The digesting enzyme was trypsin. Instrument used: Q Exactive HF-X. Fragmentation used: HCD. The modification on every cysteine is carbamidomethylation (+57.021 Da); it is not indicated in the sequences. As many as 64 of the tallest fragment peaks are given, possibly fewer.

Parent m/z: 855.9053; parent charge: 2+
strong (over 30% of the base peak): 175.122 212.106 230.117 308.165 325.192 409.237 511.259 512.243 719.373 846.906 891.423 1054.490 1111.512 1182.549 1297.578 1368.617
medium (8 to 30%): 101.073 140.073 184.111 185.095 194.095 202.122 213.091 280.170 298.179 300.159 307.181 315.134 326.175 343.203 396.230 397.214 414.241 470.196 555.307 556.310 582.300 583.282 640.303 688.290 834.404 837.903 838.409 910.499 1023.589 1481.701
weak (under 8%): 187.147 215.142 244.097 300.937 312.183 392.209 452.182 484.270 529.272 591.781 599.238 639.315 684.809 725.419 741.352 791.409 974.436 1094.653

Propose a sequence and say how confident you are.
  QTIADAGYGDYFPHR (probable, 90%)

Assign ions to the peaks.
175.122 y1, 312.183 y2, 409.237 y3, 556.310 y4, 719.373 y5, 834.404 y6, 891.423 y7, 1054.490 y8, 1111.512 y9, 1182.549 y10, 591.781 y10²⁺, 1297.578 y11, 1368.617 y12, 684.809 y12²⁺, 1481.701 y13, 741.352 y13²⁺, 230.117 b2, 343.203 b3, 414.241 b4, 529.272 b5, 392.209 y3-NH3, 212.106 b2-H2O, 213.091 b2-NH3, 325.192 b3-H2O, 326.175 b3-NH3, 396.230 b4-H2O, 397.214 b4-NH3, 511.259 b5-H2O, 512.243 b5-NH3, 582.300 b6-H2O, 583.282 b6-NH3, 639.315 b7-H2O, 640.303 b7-NH3, 974.436 b10-H2O, 101.073 a1, 202.122 a2, 846.906 p-H2O²⁺, 187.147 internal TI-CO, 215.142 internal TI, 244.097 internal DAG, 300.159 internal IAD, 315.134 internal ADAG

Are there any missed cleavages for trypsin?
No missed cleavages.

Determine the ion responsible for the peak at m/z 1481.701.
m/z 1481.701 is labelled y13, which refers to the last 13 residues (IADAGYGDYFPHR), charge 1+.